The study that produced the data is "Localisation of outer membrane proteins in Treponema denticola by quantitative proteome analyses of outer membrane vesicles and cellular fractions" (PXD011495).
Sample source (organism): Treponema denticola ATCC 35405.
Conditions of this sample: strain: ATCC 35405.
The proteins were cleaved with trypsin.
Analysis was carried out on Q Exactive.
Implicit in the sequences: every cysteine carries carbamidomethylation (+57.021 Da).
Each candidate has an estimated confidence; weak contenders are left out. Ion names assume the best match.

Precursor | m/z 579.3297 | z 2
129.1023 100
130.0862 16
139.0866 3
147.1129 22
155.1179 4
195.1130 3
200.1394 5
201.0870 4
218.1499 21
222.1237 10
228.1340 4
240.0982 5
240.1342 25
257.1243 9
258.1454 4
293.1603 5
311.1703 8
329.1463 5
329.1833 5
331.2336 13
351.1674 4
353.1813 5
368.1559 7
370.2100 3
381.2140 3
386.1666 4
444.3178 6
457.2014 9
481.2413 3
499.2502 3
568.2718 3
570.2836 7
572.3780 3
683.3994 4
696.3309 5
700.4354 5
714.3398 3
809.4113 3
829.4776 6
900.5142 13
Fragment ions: y1-H2O (129.1023); b2-H2O (240.1342); y1 (147.1129); y2 (218.1499); y1-NH3 (130.0862); y8 (900.5142); y3 (331.2336); internal QQ (257.1243); internal AEQQ (457.2014); b3-H2O (311.1703); internal EQQ-H2O (368.1559); y4 (444.3178); y7 (829.4776); b3 (329.1833); y2-H2O (200.1394); internal AEQ (329.1463); y6 (700.4354); b6-H2O (696.3309); internal EQQ (386.1666); internal AE (201.0870); b2 (258.1454); y5 (572.3780); b7-H2O (809.4113); b6 (714.3398); b5-H2O (568.2718); internal QQI (370.2100); internal EQQI (499.2502)
Putative peptide: EKAEQQILAK
Match confidence: very strong, 99%
Theoretical neutral mass: 1156.6452 Da
Precursor mass error: -0.3 ppm
Intensity explained: 84%
Bond coverage: 8 of 9
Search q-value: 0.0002
Organism: Treponema denticola
Observed mass: 1156.645 Da